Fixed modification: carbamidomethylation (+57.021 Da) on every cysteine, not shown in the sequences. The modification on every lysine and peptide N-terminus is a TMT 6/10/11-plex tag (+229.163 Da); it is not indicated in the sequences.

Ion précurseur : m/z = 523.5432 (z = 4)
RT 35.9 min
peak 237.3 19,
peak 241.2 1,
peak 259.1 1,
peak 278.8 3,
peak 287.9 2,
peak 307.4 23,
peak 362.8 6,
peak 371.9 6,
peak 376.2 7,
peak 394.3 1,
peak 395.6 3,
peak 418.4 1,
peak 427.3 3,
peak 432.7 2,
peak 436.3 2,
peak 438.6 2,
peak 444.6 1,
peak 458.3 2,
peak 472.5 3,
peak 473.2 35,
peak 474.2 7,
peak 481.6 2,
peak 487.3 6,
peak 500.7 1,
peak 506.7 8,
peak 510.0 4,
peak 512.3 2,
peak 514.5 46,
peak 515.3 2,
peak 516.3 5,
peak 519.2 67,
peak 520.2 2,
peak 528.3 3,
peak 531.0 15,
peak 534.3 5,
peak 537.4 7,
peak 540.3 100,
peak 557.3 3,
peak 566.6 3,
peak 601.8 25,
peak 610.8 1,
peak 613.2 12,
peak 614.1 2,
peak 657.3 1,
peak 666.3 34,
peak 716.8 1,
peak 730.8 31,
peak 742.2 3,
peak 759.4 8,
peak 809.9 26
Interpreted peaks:
376.2 y1 +K
473.2 y2 +P
237.3 y2^2
510.0 y7^2
537.4 b7^2
601.8 b8^2 +E
666.3 b9^2 +E
730.8 b10^2 +E
809.9 b12^2 +GT
557.3 y3-NH3
307.4 y4-H2O^2
519.2 precursor-H2O^4
474.2 y2 isotope
Proposed sequence: KAEGAGTEEEGTPK
Match confidence: 0.99
Elemental formula: C81[13C]12H154N19[15N]3O31
Theoretical neutral mass: 2090.1464 Da
Matched intensity: 52%
From protein: Brain acid soluble protein 1 (Basp1, Q91XV3)
Species: Mus musculus
Measured neutral mass: 2090.144 Da

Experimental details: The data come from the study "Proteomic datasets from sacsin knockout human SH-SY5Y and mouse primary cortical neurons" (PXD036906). The sample was taken from Mus musculus. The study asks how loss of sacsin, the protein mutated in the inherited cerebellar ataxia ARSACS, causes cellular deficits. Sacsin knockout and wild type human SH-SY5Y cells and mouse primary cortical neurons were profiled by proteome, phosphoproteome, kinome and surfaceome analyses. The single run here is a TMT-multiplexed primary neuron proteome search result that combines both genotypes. The proteins underwent trypsin digestion. These are CID spectra. MS2 resolution: low (0.5 m/z tolerance).